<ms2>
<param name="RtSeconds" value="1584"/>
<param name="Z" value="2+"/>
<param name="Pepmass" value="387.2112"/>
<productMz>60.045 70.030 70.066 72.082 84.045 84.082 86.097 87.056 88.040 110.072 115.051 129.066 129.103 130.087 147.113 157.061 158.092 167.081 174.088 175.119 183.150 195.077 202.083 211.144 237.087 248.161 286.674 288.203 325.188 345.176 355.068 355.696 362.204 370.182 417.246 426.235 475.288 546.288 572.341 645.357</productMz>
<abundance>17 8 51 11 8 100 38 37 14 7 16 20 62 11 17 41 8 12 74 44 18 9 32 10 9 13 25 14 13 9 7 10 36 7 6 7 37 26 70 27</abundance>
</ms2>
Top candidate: NSPINTK
Assignment confidence: 0.99
Mass error: -0.1 ppm; Explained intensity: 69%; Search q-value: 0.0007; Protein: Actin-related protein 2/3 complex subunit 5-like protein (Arpc5l, Q9D898); Position in protein: 63-69; Species: Mus musculus; Neutral mass: 772.408 Da; Order taken from the database: N1-S2
Identified fragments: 147.113 y1 | 248.161 y2 | 362.204 y3 | 475.288 y4 | 572.341 y5 | 286.674 y5²⁺ | 202.083 b2 | 129.103 y1-H2O | 130.087 y1-NH3 | 345.176 y3-NH3 | 87.056 a1 | 174.088 a2 | 183.150 int(PI-CO) | 211.144 int(PI) | 325.188 int(PIN) | 426.235 int(PINT) | 60.045 immonium S | 70.066 immonium P | 84.082 immonium K-NH3 | 86.097 immonium L/I

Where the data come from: Biological source: Mus musculus. Experimental condition: material: whole brain lysate immunoprecipitate; treatment: anti-Gαo IP, GDP; dose: 100 µM nucleotide; extract: gel plug in-gel tryptic digest. The protein sample was treated with trypsin for digestion. Acquisition instrument: Q Exactive Plus.